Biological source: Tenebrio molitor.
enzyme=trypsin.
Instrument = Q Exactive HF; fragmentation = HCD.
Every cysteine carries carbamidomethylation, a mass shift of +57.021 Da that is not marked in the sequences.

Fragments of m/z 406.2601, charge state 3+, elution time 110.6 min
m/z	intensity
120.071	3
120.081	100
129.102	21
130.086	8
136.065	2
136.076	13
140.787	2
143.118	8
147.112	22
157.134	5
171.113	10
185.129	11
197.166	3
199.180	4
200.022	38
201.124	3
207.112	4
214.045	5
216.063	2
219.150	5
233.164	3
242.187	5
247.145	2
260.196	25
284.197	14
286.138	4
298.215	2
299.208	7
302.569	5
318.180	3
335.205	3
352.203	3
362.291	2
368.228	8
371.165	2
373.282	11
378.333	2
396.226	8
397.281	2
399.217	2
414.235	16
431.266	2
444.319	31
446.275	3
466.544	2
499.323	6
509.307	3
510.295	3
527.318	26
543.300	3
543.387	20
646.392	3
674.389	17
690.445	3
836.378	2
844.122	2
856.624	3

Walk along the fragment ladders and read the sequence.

Precursor m/z 406.2601 at 3+ works out to 1215.758 Da neutral mass.

y ions read from the C-terminal end; the starting point is water plus a proton (19.018):
y1 147.112: +128.094 = K
y2 260.196: +113.084 = L/I
y3 373.282: +113.086 = L/I
y4 444.319: +71.037 = A
y5 543.387: +99.068 = V
y6 690.445: +147.058 = F
Step from the last y ion to MH+: 526.32 = a gap, left open

b ladder, read from the N-terminal end, beginning with a proton (1.007):
b 299.208: +298.201 = a gap, left open
b 414.235: +115.027 = D
b 527.318: +113.083 = L/I
b 674.389: +147.071 = F

The steps fix [gap 298.201]DLFVALLK, where a mass stands for residues that they leave open. L stands for leucine or isoleucine, which have the same mass.

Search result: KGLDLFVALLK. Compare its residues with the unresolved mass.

KGL weighs 298.200, for the gap of 298.201.
Its calculated mass is 1215.759 Da, and the precursor gives 1215.758.

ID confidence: confident
Fragment ions:
120.08 imm. F
129.10 y1-H2O
130.09 y1-NH3
143.12 GL-CO internal
147.11 y1
157.13 AL-CO internal
171.11 GL internal
185.13 AL internal
219.15 FV-CO internal
242.19 y2-H2O
247.15 FV internal
260.20 y2
284.20 VAL internal
286.14 GLD internal
298.22 ALL internal
299.21 b3
318.18 FVA internal
373.28 y3
396.23 b4-H2O
397.28 VALL internal
414.24 b4
431.27 LFVA internal
444.32 y4
499.32 a5
509.31 b5-H2O
510.30 b5-NH3
527.32 b5
543.39 y5
646.39 a6
674.39 b6
690.45 y6